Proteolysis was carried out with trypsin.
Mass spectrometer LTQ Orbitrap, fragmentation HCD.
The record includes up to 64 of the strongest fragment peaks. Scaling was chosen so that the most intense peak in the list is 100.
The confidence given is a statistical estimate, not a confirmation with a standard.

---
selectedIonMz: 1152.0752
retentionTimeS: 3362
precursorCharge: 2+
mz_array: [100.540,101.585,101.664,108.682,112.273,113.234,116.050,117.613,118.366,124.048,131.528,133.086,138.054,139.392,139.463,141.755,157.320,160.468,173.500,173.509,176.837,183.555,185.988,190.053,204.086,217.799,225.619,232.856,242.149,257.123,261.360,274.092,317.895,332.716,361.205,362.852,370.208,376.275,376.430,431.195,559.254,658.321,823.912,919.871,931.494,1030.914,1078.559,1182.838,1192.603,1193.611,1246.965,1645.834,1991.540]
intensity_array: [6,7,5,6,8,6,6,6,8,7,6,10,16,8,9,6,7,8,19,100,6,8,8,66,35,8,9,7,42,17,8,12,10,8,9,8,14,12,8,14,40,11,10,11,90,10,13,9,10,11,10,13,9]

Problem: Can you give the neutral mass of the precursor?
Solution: 2302.136 Da, calculated as (m/z − 1.00728) × 2.

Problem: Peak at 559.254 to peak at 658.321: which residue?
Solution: Measured gap 99.067 versus residue mass 99.068: a match to valine (V).

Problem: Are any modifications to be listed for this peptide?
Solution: Yep: acetylation on the N-terminus, oxidation on M1 and a TMT 6/10/11-plex tag on K17.

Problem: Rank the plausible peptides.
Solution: [Acetyl]-M[Oxidation]LQQVPENINFPAEEEK[TMT6plex] (confidence 99%)

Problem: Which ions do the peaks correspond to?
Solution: 190.053 b_1, 370.208 internal LQQ, 376.275 y_1, 431.195 b_3, 559.254 b_4, 658.321 b_5, 931.494 y_6, 1078.559 y_7, 1192.603 y_8, 1193.611 y_8 13C, 1645.834 y_12